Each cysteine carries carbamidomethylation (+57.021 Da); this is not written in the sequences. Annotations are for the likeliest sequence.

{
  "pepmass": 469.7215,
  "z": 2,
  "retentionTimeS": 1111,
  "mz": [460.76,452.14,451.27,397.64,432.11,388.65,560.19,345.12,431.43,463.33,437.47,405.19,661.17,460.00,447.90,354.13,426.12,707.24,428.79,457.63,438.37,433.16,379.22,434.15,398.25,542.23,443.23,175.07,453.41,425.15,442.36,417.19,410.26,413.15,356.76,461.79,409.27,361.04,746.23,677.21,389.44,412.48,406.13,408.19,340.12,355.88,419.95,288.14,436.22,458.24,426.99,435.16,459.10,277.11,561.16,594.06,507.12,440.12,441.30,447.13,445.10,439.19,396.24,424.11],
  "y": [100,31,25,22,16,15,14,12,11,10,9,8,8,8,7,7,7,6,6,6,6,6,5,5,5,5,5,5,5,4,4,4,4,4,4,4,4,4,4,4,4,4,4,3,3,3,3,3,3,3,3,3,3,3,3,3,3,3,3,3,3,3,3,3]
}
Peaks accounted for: 175.07 y1 +R, 288.14 y2 +L, 345.12 y3 +G, 432.11 y4 +S, 560.19 y5 +Q, 707.24 y6 +M[Oxidation], 397.64 y7²⁺ +S, 507.12 b5, 594.06 b6 +S, 542.23 y5-H2O, 388.65 y7-H2O²⁺, 361.04 b4-H2O, 746.23 b8-H2O, 460.76 precursor-H2O²⁺, 433.16 y4 iso1, 561.16 y5 iso1
Candidate: SGSM[Oxidation]QSGLR [0.99]
Mods: oxidation on M4; Molecular formula: C35H63N13O15S; Calculated mass: 937.4287 Da; Intensity explained: 45%; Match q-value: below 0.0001; Organism: Escherichia coli; Residues the ladder does not order: S1-G2

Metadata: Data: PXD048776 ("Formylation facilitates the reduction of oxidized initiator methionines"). Taxon: Escherichia coli. The sample: method: C18 nanoLC, Orbitrap Fusion Lumos, positive mode, DDA CID. The digestion used trypsin. Tandem mass spectra were obtained by CID. Low-resolution MS/MS; allow 0.5 m/z on fragment masses.